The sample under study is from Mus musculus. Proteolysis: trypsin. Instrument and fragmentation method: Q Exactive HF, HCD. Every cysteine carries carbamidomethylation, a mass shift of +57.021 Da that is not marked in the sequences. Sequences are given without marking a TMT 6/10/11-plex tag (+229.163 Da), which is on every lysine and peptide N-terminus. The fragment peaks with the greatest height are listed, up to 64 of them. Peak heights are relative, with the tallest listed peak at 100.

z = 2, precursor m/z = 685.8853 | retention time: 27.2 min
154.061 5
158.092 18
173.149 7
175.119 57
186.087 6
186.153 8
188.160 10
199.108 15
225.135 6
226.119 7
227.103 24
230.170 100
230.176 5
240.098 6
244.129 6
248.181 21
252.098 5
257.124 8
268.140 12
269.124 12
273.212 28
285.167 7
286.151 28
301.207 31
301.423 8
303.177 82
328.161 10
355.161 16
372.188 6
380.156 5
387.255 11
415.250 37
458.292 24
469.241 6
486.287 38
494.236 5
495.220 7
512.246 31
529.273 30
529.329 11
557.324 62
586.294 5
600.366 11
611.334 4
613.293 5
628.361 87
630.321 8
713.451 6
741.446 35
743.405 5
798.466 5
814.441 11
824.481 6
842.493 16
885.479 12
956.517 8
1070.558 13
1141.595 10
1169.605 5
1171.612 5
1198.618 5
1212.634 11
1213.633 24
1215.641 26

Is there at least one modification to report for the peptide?
None to report.

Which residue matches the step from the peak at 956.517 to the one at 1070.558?
With a residue mass of 114.043, asparagine (N) matches the gap of 114.041.

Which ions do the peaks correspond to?
  175.119 y1+ +R
  303.177 y2+ +Q
  529.273 y4+ +PE
  630.321 y5+ +T
  743.405 y6+ +L
  814.441 y7+ +A
  885.479 y8+ +A
  956.517 y9+ +A
  1070.558 y10+ +N
  301.207 b1+ +A
  415.250 b2+ +N
  486.287 b3+ +A
  557.324 b4+ +A
  628.361 b5+ +A
  741.446 b6+ +L
  842.493 b7+ +T
  158.092 y1-NH3+
  285.167 y2-H2O+
  286.151 y2-NH3+
  512.246 y4-NH3+
  613.293 y5-NH3+
  611.334 b5-NH3+
  824.481 b7-H2O+
  273.212 a1+
  387.255 a2+
  458.292 a3+
  529.329 a4+
  600.366 a5+
  713.451 a6+
  186.087 int. NA
  199.108 int. TP
  227.103 int. PE
  257.124 int. NAA
  328.161 int. NAAA
  355.161 int. PEQ
  230.170 tag ion

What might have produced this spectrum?
ANAAALTPEQR
Confidence: secure
Could also be: none in contention

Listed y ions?
y1, y2, y4, y5, y6, y7, y8, y9 and y10.

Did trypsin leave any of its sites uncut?
None.

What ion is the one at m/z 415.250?
m/z 415.250 is due to b2+, that is, the first 2 residues (AN), charge 1+.